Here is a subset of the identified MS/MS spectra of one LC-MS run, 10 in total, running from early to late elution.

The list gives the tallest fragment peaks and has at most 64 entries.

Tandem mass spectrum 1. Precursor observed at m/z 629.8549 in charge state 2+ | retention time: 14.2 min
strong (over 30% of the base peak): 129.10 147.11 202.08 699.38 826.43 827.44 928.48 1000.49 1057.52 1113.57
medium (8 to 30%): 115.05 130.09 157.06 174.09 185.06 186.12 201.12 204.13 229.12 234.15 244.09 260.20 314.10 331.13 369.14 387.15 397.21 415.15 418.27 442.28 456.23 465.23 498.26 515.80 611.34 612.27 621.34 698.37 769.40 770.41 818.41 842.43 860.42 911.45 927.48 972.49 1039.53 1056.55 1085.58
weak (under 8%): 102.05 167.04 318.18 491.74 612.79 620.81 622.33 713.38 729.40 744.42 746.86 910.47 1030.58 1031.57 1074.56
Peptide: DITGKEVVVNGK
P(correct): 90%
Next best: none close
Intensity explained: 19%
Matched peaks:
y1-H2O 129.10
y1 147.11
p-NH3++ 621.34
b5-NH3 498.26
a2 201.12
y1-NH3 130.09
y10++ 515.80
b2 229.12
y2 204.13
y2-H2O 186.12
E immonium 102.05
y7 744.42
y3 318.18
y10 1030.58
Further peaks fit a co-eluting peptide: SNETGASLTYSK, charge 2, m/z 629.30; its peaks: b2 202.08, y2 234.15, b3 331.13, y3 397.21, y5 611.34, y6 698.37, y8 826.43, y9 927.48

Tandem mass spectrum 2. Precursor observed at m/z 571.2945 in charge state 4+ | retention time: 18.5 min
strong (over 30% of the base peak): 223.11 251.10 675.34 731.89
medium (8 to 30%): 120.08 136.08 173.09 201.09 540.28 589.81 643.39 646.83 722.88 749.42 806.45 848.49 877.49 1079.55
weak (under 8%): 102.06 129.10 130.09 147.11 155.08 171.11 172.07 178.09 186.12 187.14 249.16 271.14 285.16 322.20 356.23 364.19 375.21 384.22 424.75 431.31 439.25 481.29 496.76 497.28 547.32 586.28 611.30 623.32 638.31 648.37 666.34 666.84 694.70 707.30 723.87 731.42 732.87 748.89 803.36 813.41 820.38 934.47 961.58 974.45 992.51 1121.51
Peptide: AETIDKQEDGSFIVTTNKGTK
P(correct): 90%
Next best: none close
Intensity explained: 18%
Matched peaks:
y7 749.42
a2 173.09
y8 848.49
b2 201.09
F immonium 120.08
y1-H2O 129.10
y6 648.37
y8++ 424.75
E immonium 102.06
y1 147.11
y9 961.58
y19+++ 694.70
y17++ 934.47
y7++ 375.21
y9++ 481.29
y17+++ 623.32
y1-NH3 130.09
y5 547.32
y14++ 748.89

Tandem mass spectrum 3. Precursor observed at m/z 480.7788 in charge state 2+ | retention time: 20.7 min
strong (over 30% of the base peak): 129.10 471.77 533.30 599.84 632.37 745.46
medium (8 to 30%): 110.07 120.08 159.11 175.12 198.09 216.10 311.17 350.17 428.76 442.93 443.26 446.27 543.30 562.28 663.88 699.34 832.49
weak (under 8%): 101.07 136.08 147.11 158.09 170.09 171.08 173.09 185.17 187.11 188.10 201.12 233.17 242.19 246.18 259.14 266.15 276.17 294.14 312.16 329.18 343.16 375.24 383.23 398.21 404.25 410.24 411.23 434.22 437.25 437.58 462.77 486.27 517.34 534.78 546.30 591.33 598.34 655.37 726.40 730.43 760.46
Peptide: QSLVSAVTR
P(correct): 99%
Next best: none close
Intensity explained: 45%
Matched peaks:
y5 533.30
p-H2O++ 471.77
y6 632.37
y7 745.46
y4 446.27
y1 175.12
y8 832.49
int(VS-CO) 159.11
b2-H2O 198.09
b3-H2O 311.17
b2 216.10
a1 101.07
y3 375.24
b3 329.18
y2 276.17
b3-NH3 312.16
a2 188.10
b4-H2O 410.24
y2-NH3 259.14
b4-NH3 411.23
int(VS) 187.11
int(SL) 201.12
y1-NH3 158.09

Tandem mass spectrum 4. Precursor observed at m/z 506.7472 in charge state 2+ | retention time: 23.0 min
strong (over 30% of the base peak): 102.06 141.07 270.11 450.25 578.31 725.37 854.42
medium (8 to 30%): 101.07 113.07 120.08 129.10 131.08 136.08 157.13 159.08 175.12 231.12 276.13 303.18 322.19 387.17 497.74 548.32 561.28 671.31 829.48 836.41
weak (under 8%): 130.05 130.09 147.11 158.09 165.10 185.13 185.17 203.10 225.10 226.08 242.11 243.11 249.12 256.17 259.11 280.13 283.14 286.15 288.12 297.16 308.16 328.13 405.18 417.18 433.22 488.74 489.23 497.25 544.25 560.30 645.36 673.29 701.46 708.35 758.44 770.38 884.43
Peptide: GTEFQFQR
P(correct): 99%
Next best: none close
Intensity explained: 72%
Matched peaks:
y5 725.37
y4 578.31
y3 450.25
y6 854.42
b2-H2O 141.07
b3-H2O 270.11
E immonium 102.06
y1 175.12
a2 131.08
F immonium 120.08
y4-NH3 561.28
b2 159.08
y2 303.18
y6-H2O 836.41
int(EFQ-H2O) 387.17
p-H2O++ 497.74
int(FQ) 276.13
Q immonium 101.07
y3-NH3 433.22
y5-NH3 708.35
y2-NH3 286.15
b3 288.12
y4-H2O 560.30
int(EFQ) 405.18
b4-H2O 417.18
y1-NH3 158.09

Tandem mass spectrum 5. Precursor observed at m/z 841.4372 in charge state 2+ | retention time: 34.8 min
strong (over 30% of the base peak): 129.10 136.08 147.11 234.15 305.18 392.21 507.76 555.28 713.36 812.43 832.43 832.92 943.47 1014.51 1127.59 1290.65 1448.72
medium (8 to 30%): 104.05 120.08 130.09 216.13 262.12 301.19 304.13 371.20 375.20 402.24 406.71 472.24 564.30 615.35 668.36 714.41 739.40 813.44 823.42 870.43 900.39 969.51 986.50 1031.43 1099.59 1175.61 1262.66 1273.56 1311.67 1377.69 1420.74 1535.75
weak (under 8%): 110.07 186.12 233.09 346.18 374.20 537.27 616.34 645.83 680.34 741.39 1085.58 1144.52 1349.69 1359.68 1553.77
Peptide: RVDLNDVMAIYSASK
P(correct): 99%
Next best: none close
Intensity explained: 81%
Matched peaks:
b9 1014.51
b10 1127.59
y2 234.15
p-NH3++ 832.92
y5 555.28
Y immonium 136.08
b9++ 507.76
b6 713.36
y4 392.21
p-H2O++ 832.43
b11 1290.65
b7 812.43
b13 1448.72
b8 943.47
y1-H2O 129.10
y3 305.18
y1 147.11
b3 371.20
a10 1099.59
b10++ 564.30
b8++ 472.24
b12 1377.69
y9 969.51
y2-H2O 216.13
y6 668.36
y12 1311.67
M immonium 104.05
b14 1535.75
y7 739.40
y1-NH3 130.09
a11 1262.66
y8 870.43
b7++ 406.71
b12-H2O 1359.68
b11++ 645.83
y4-H2O 374.20
a12 1349.69
y5-H2O 537.27
b12-H2O++ 680.34

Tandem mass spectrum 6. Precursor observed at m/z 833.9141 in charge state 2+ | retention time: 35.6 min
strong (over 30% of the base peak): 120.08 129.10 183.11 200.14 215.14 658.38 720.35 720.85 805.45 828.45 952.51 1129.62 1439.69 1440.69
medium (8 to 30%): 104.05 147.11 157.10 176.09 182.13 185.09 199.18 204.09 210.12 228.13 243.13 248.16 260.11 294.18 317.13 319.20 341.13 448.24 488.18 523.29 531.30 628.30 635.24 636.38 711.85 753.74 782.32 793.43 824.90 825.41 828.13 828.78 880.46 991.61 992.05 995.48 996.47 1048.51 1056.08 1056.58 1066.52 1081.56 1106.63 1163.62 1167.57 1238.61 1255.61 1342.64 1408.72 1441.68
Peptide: QVPSC[+71.0371]EFFPLEATK
P(correct): 90%
Next best: none close
Matched peaks:
a2 200.14
y12++ isotope 720.85
y6 658.38
y12++ 720.35
y12 isotope 1440.69
y12 1439.69
int(LE-CO) 215.14
F immonium 120.08
y8 952.51
y7 805.45
y1-H2O 129.10
b2 228.13
y9 1081.56
p-NH3++ 825.41
int(LE) 243.13
y1 147.11
int(PSC[+71.0371]E) 488.18
y11 1342.64
int(PSC[+71.0371]EFF) 782.32
p-H2O++ 824.90
int(PS) 185.09
b2-H2O 210.12
y10 1255.61
y2 248.16
y3 319.20
int(PS-CO) 157.10
y10++ 628.30
y4 448.24

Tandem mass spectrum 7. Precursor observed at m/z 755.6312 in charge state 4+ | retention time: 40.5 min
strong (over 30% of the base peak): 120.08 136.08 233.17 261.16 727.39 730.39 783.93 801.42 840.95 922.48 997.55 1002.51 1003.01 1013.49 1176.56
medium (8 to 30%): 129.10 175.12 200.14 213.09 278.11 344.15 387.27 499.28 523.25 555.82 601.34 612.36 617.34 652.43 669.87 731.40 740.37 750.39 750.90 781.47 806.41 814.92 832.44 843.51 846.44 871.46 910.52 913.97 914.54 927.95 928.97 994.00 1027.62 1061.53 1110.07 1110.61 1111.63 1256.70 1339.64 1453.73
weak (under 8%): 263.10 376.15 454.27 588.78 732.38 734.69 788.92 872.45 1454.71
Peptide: KPDLFEAPDYYNIDDLLSEEHKLVR
P(correct): 99%
Next best: none close
Intensity explained: 58%
Matched peaks:
Y immonium 136.08
y12++ 727.39
b7 801.42
y14++ 840.95
F immonium 120.08
b9 1013.49
y8 997.55
y13++ 783.93
b10 1176.56
y15++ 922.48
y6+++ 261.16
int(PD) 213.09
y11++ 669.87
y1 175.12
y18+++ 740.37
y9++ 555.82
y10++ 612.36
y14-NH3++ 832.44
int(IDD) 344.15
y5 652.43
y8++ 499.28
y17++ 1061.53
b5 601.34
int(YN) 278.11
y3 387.27
y7 910.52
y18++ 1110.07
y15-NH3++ 913.97
y6 781.47
b10++ 588.78
b4 454.27
int(PDY) 376.15
Further peaks fit a co-eluting peptide: FIFDIENENDLALINEAKR, charge 3, m/z 755.40; its peaks: b4 523.25, y5 617.34, y7 843.51, y9 1027.62, y11 1256.70

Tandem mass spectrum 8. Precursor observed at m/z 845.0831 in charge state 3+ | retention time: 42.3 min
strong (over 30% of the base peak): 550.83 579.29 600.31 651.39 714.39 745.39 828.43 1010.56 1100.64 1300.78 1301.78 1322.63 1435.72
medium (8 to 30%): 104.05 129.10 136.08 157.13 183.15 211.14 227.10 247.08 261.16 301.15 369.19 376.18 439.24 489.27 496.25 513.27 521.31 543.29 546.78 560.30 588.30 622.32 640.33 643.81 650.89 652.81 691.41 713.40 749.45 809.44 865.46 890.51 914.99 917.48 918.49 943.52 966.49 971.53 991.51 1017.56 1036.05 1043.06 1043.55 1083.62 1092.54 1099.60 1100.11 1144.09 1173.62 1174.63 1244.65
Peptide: MDSEELVIDEKATEVVNAAIDNK
P(correct): 99%
Next best: none close
Intensity explained: 23%
Matched peaks:
y7 745.39
y1-H2O 129.10
y16++ 865.46
b2 247.08
y3 376.18
y17++ 914.99
M immonium 104.05
y2 261.16
y11 isotope 1174.63
y12 1244.65
y18++ 971.53
y11 1173.62
y5 560.30
y19++ 1036.05
y21++ 1144.09
y9 943.52
y4 489.27
Further peaks fit a co-eluting peptide: RQTNTINYTTELPLAQGIKFNL, charge 3, m/z 845.79; its peaks: y4 521.31, y6 691.41, b6 714.39, b7 828.43, y8 890.51, b9 1092.54, y10 1100.64, b11 1322.63, b12 1435.72

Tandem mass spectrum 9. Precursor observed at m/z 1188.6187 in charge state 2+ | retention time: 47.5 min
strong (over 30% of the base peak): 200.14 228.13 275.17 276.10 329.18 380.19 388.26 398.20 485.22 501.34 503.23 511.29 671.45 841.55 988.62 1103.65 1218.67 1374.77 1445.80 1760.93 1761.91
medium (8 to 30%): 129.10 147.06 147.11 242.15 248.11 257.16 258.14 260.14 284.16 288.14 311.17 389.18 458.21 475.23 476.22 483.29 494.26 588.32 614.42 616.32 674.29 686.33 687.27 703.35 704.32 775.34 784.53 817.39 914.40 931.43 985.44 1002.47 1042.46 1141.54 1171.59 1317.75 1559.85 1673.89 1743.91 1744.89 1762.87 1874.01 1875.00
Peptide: NITC[+71.0371]ISNNAGVDDFGLGLLLQK
P(correct): 90%
Next best: none close
Matched peaks:
y13 1374.77
b2 228.13
y6 671.45
y11 1218.67
y8 841.55
y3 388.26
y4 501.34
y17 1760.93
a2 200.14
y14 1445.80
y9 988.62
b3 329.18
y2 275.17
b4-H2O 485.22
b4 503.23
y10 1103.65
int(TC[+71.0371]) 276.10
b3-H2O 311.17
y15 1559.85
y2-NH3 258.14
b9 1002.47
y12 1317.75
y16 1673.89
b5 616.32
b9-NH3 985.44
y7 784.53
y2-H2O 257.16
y5 614.42
b8-NH3 914.40
b6 703.35
int(ITC[+71.0371]) 389.18
b8 931.43
int(C[+71.0371]I-CO) 260.14
y1 147.11
int(TC[+71.0371]-CO) 248.11
y18 isotope 1875.00
int(LQ) 242.15
int(TC[+71.0371]IS) 476.22
b6-NH3 686.33
a5 588.32
y18 1874.01
b11-NH3 1141.54
b7 817.39
b10-NH3 1042.46
y1-H2O 129.10
int(C[+71.0371]I) 288.14
a4 475.23

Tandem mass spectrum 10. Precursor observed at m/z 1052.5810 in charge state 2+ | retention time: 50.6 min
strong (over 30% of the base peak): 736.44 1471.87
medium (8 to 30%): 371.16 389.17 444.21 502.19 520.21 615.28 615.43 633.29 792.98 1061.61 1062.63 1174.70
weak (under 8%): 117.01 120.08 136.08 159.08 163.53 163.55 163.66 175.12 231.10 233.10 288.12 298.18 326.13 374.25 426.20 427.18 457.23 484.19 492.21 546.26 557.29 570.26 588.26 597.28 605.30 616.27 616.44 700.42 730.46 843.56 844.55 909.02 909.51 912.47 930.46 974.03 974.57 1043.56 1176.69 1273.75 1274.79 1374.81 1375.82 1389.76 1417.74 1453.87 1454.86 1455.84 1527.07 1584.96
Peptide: SAETMLPTVISMLDKLAKR
P(correct): 99%
Next best: none close
Intensity explained: 78%
Matched peaks:
y13 1471.87
y13++ 736.44
b5-H2O 502.19
b5 520.21
y10 1174.70
b4 389.17
b6-H2O 615.28
b6 633.29
y9 1061.61
y5 615.43
b4-H2O 371.16
y14++ 792.98
y14 1584.96
y1 175.12
y13-NH3 1454.86
b10 1043.56
b3 288.12
b2 159.08
a6 605.30
a5 492.21
y12 isotope 1375.82
int(TM) 233.10
y11 1273.75
y12 1374.81
y16++ 909.02
y8 974.57
y6 730.46
y13-H2O 1453.87
int(ET) 231.10
int(PTV) 298.18
y3 374.25
b9 930.46

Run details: The study covers Cellulophaga lytica and Pseudosulfitobacter pseudonitzschiae. Digestion was done with trypsin. For these measurements the instrument was Orbitrap Exploris 480 and fragmentation was done by HCD.